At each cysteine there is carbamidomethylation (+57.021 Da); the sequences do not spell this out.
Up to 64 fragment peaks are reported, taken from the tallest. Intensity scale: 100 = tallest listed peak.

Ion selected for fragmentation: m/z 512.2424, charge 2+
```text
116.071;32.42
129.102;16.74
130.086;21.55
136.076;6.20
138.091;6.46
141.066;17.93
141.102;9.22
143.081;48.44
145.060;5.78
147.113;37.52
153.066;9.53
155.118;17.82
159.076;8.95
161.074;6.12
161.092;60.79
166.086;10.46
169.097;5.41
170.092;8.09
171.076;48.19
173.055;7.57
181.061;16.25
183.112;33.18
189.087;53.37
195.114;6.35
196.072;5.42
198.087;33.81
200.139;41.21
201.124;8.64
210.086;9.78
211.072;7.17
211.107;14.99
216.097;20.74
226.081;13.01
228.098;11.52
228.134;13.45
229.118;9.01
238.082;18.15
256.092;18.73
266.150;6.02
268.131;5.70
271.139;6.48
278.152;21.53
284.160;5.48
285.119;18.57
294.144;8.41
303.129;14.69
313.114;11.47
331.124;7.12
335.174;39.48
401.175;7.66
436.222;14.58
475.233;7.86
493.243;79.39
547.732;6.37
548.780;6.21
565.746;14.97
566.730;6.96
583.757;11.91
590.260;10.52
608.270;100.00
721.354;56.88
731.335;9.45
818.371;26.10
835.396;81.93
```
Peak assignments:
* 147.113 = y1
* 278.152 = y2
* 335.174 = y3
* 436.222 = y4
* 493.243 = y5
* 608.270 = y6
* 721.354 = y7
* 835.396 = y8
* 189.087 = b2
* 303.129 = b3
* 129.102 = y1-H2O
* 130.086 = y1-NH3
* 475.233 = y5-H2O
* 590.260 = y6-H2O
* 818.371 = y8-NH3
* 171.076 = b2-H2O
* 285.119 = b3-H2O
* 161.092 = a2
* 141.066 = int GT-H2O
* 145.060 = int DG-CO
* 159.076 = int GT
* 173.055 = int DG
* 198.087 = int TN-H2O
* 200.139 = int NL-CO
* 201.124 = int LD-CO
* 216.097 = int TN
* 228.134 = int NL
* 229.118 = int LD
* 331.124 = int DGTG
Proposed sequence: STNLDGTGMK (prob. 0.99)
Modified residues: none | Chemical formula: C40H70N12O17S | Theoretical neutral mass: 1022.4703 Da | Mass error: -0.0 ppm | Bond coverage: 8 of 9 | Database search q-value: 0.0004 | Taxon: Mytilus galloprovincialis | Precursor neutral mass: 1022.470 Da

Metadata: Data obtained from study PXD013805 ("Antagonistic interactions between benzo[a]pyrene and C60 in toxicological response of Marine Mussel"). The sample under study is from Mytilus galloprovincialis. Sample conditions: material: digestive gland. The digestion used trypsin. MS instrument: LTQ Orbitrap Velos.